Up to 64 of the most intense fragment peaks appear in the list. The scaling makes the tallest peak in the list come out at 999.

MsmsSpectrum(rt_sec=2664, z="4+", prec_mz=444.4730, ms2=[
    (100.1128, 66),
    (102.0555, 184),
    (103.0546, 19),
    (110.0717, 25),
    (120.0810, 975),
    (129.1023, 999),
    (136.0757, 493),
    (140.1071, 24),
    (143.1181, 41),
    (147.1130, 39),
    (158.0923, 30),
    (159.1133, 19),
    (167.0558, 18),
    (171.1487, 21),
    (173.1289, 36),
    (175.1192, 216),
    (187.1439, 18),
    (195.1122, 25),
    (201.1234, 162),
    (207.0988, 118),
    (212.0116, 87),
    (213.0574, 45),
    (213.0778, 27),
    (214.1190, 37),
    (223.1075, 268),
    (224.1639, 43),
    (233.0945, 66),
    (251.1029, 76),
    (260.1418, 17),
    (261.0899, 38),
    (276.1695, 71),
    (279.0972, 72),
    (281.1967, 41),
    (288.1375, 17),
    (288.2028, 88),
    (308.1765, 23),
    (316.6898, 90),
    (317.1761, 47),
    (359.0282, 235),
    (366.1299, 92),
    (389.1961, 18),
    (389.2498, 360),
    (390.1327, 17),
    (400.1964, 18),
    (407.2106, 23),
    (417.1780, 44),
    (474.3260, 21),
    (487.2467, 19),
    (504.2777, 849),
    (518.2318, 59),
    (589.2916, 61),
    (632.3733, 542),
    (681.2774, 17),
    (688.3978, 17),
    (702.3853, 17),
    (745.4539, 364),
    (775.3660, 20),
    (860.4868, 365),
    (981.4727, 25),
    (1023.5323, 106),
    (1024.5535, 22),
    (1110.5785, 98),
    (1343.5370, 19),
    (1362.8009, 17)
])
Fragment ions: 175.1192 (y1 +R), 288.2028 (y2 +L), 389.2498 (y3 +T), 504.2777 (y4 +D), 632.3733 (y5 +K), 316.6898 (y5 2+), 745.4539 (y6 +L), 860.4868 (y7 +D), 1110.5785 (y9 +SY), 276.1695 (b2 +FK), 407.2106 (b3 +M), 158.0923 (y1-NH3), 487.2467 (y4-NH3), 308.1765 (y5-NH3 2+), 389.1961 (b3-H2O), 223.1075 (int(SY-CO)), 233.0945 (int(ME-CO)), 251.1029 (int(SY)), 260.1418 (int(KM)), 261.0899 (int(ME)), 279.0972 (int(YD)), 366.1299 (int(SYD)), 390.1327 (int(MEE)), 102.0555 (imm. E), 120.0810 (imm. F), 136.0757 (imm. Y)
Interpretation: FKMEESYDLKDTLR (99%)
Modifications: none
Formula: C78H123N19O26S
Intensity explained: 67%
Cleavages seen: 10 of 13
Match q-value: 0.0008

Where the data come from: Proteins were cut into peptides with trypsin. Spectra from Q Exactive HF.